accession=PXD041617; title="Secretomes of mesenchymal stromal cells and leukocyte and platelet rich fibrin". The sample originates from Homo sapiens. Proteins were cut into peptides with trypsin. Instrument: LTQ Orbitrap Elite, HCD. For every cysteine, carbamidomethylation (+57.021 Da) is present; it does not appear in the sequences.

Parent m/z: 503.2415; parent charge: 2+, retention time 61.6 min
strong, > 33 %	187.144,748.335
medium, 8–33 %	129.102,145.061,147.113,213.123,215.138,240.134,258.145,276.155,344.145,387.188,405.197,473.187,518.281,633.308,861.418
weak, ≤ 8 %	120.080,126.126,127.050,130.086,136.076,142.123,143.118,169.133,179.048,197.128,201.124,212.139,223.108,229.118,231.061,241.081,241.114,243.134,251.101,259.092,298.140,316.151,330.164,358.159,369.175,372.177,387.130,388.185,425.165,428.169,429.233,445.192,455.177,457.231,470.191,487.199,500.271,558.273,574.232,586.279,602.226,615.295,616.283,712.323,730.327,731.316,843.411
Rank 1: (+43.01)-TIDDLEEK
Conf.: moderate
Interpreted peaks:
| m/z | ion |
|---|---|
| 129.102 | y1-H2O |
| 130.086 | y1-NH3 |
| 145.061 | b1 |
| 147.113 | y1 |
| 201.124 | int ID-CO |
| 215.138 | int LE-CO |
| 229.118 | int ID |
| 231.061 | int DD |
| 240.134 | b2-H2O |
| 241.081 | int EE-H2O |
| 243.134 | int LE |
| 258.145 | b2 |
| 259.092 | int EE |
| 276.155 | y2 |
| 344.145 | int IDD |
| 358.159 | int DLE |
| 372.177 | int LEE |
| 387.188 | y3-H2O |
| 405.197 | y3 |
| 457.231 | int IDDL |
| 470.191 | b4-H2O |
| 473.187 | int DDLE |
| 500.271 | y4-H2O |
| 518.281 | y4 |
| 615.295 | y5-H2O |
| 616.283 | y5-NH3 |
| 633.308 | y5 |
| 730.327 | b6 |
| 748.335 | y6 |
| 843.411 | y7-H2O |
| 861.418 | y7 |